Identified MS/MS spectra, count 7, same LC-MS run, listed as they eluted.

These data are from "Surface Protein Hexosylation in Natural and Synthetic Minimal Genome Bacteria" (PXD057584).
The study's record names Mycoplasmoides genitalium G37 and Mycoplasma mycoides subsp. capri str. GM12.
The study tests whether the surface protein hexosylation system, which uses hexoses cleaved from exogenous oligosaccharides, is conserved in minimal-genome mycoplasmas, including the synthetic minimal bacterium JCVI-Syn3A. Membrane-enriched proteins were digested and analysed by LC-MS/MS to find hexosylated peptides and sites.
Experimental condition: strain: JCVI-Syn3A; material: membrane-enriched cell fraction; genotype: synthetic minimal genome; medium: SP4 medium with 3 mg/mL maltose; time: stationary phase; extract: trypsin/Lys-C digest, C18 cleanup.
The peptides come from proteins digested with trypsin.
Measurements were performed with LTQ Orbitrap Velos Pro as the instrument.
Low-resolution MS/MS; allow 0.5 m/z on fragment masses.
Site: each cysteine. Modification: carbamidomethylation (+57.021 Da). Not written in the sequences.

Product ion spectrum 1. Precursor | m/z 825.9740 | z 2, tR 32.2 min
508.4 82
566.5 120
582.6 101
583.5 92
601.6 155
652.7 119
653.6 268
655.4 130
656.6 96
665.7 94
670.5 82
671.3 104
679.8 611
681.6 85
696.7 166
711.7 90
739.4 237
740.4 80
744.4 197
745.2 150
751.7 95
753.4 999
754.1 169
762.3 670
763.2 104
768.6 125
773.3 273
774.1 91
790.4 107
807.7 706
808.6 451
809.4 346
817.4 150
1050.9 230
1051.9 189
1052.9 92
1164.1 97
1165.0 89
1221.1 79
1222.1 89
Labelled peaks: 601.6 y5; 582.6 b5; 696.7 b6 +N; 1050.9 b9 +KPE; 1164.1 b10 +L; 1221.1 b11 +G; 679.8 b12++ +H; 753.4 b13++ +F; 807.7 b7-NH3; 817.4 parent-H2O++; 808.6 b7-NH3 isotope; 1051.9 b9 isotope; 1165.0 b10 isotope
Call: RVNLVNKPELGHFK
Assignment confidence: probable, 90%
Next best: nothing close
Mass error: -1.9 ppm
Matched intensity: 49%
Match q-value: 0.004
From protein: Large ribosomal subunit protein uL3 (rplC, Q6MSM6)
Location: 56-69
Neutral mass: 1649.933 Da
Order not shown by the fragments: R1-V5, K7-E9

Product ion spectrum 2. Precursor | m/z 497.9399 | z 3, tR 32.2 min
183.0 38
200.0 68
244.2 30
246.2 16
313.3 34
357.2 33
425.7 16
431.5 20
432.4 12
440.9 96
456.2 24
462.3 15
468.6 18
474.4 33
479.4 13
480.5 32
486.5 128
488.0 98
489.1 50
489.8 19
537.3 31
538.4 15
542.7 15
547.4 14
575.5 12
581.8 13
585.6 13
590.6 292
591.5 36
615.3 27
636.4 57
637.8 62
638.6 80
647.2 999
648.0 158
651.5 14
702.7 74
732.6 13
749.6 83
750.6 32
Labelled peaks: 488.0 y4; 590.6 y10++; 647.2 y11++ +L; 474.4 y12+++ +Q; 200.0 b2 +AQ; 357.2 y3-H2O; 637.8 y11-H2O++; 638.6 y11-NH3++; 183.0 b2-NH3
Call: AQLSDKPTYIEVK
Assignment confidence: confident, 99%
Next best: nothing close
Mass error: -0.1 ppm
Matched intensity: 60%
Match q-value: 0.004
From protein: Transketolase (tkt, A0AAE2EHI4)
Location: 232-244
Neutral mass: 1490.798 Da
Order not shown by the fragments: S4-Y9, I10-K13

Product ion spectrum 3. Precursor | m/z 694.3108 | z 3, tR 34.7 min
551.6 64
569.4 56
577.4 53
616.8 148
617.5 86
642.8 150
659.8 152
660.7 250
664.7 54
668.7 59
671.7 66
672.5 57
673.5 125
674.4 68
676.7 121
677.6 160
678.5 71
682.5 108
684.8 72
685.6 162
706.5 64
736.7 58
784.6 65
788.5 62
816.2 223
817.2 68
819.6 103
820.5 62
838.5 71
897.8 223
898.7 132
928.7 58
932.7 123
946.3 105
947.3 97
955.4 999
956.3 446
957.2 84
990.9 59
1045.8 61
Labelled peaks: 671.7 y11++; 816.2 y13++ +CQ; 897.8 y14++ +Y; 955.4 y15++ +D; 660.7 y16+++ +A; 673.5 b11++
Call: TADYCQTFDKDTLEM(+15.99)VK
Assignment confidence: probable, 90%
Next best: nothing close
Mass error: -1.1 ppm
Matched intensity: 36%
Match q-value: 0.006
From protein: Glycerol kinase (glpK, Q6MTY7)
Location: 110-126
Neutral mass: 2079.911 Da
Order not shown by the fragments: C5-Q6, T7-D11, T12-K17

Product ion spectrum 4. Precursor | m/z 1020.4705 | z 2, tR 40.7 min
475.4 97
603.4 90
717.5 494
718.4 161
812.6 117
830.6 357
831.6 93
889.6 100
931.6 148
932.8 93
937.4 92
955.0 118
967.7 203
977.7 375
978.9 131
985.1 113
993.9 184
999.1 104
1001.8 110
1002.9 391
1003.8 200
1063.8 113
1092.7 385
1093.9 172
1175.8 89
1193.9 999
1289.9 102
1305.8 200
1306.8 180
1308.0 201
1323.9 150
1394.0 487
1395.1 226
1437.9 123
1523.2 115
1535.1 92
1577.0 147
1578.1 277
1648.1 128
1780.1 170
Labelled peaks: 475.4 y4; 603.4 y5 +Q; 717.5 y6 +N; 830.6 y7 +L; 977.7 y8 +F; 1092.7 y9 +D; 1193.9 y10 +T; 1394.0 y12 +SL; 1063.8 b10; 1323.9 b12 +FL; 1437.9 b13 +N; 1780.1 b16 +QVD; 812.6 y7-H2O; 1175.8 y10-H2O; 1289.9 y11-NH3; 931.6 b9-NH3; 1305.8 b12-H2O; 1648.1 b15-NH3; 718.4 y6 isotope; 831.6 y7 isotope; 932.8 b9-NH3 isotope; 978.9 y8 isotope; 1093.9 y9 isotope; 1395.1 y12 isotope
Call: MNGTNESLTDFLNQVDNK
Assignment confidence: confident, 99%
Next best: nothing close
Mass error: -0.1 ppm
Matched intensity: 68%
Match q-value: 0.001
From protein: Triosephosphate isomerase (tpiA, Q6MSF2)
Location: 12-29
Neutral mass: 2038.926 Da
Order not shown by the fragments: M1-E6, S7-L8, V15-D16, N17-K18

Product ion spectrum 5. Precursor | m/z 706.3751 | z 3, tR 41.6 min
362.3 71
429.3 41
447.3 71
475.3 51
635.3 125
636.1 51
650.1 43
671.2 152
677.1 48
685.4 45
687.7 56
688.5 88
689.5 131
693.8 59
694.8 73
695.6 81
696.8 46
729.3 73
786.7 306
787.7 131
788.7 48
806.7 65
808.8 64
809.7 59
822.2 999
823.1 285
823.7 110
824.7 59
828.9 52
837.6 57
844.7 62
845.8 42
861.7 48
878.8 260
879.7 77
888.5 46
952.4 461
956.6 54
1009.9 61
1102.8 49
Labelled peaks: 671.2 y12++; 786.7 y14++ +DD; 822.2 y15++ +A; 878.8 y16++ +I; 952.4 y17++ +F; 635.3 y17+++; 362.3 b3 +VDF; 475.3 b4 +I
Call: VDFIADDGQIVDIVIDNKK
Assignment confidence: probable, 90%
Next best: nothing close
Mass error: -0.8 ppm
Matched intensity: 52%
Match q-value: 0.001
From protein: Uncharacterized protein (TS59_0169, A0AAE2EHN2)
Location: 20-38
Neutral mass: 2116.103 Da
Order not shown by the fragments: V1-D2, G8-K19

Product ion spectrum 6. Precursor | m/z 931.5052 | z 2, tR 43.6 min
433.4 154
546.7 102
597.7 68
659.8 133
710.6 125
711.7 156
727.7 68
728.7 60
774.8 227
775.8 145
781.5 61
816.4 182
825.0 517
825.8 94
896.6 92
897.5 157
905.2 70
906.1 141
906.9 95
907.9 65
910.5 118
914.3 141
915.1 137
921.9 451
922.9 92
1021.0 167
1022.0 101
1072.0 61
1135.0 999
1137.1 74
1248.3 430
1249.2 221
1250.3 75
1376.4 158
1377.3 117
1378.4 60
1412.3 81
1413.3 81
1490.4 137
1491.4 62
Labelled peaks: 433.4 y4; 546.7 y5 +L; 659.8 y6 +L; 774.8 y7 +D; 921.9 y8 +F; 1021.0 y9 +V; 1135.0 y10 +N; 597.7 b6-H2O; 710.6 b7-H2O; 711.7 b7-NH3; 1072.0 b10-NH3; 1412.3 b13-H2O; 775.8 y7 isotope; 1022.0 y9 isotope
Call: TISANQLNVFDLLNATK
Assignment confidence: probable, 90%
Next best: nothing close
Mass error: +0.7 ppm
Matched intensity: 46%
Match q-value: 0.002
From protein: Large ribosomal subunit protein uL4 (rplD, P61065)
Location: 176-192
Neutral mass: 1860.996 Da
Order not shown by the fragments: T1-L7, N14-K17

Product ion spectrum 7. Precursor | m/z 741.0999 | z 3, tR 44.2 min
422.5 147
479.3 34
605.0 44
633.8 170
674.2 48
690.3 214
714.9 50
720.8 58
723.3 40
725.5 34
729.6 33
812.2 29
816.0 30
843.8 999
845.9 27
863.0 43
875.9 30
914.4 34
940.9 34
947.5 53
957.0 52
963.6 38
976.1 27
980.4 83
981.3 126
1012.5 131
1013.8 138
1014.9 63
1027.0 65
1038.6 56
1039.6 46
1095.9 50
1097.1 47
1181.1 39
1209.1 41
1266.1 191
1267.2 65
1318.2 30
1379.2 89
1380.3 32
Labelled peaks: 843.8 y8; 422.5 y8++; 957.0 y9 +L; 479.3 y9++; 1013.8 y10 +G; 674.2 y13++ +YGI; 812.2 y15++ +YI; 1012.5 y19++; 875.9 b8; 1095.9 b10 +YG; 1209.1 b11 +I; 1266.1 b12 +G; 633.8 b12++; 1379.2 b13 +L; 690.3 b13++; 816.0 b16-H2O++; 1014.9 y10 isotope; 1267.2 b12 isotope; 1380.3 b13 isotope
Call: VVVSLTYIYGIGLPTAQSVLK
Assignment confidence: probable, 90%
Next best: nothing close
Mass error: +0.4 ppm
Matched intensity: 72%
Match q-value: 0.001
From protein: Small ribosomal subunit protein uS13 (rpsM, Q6MSP7)
Location: 15-35
Neutral mass: 2220.278 Da
Order not shown by the fragments: V3-T6, Y7-I8, Y9-G10, P14-K21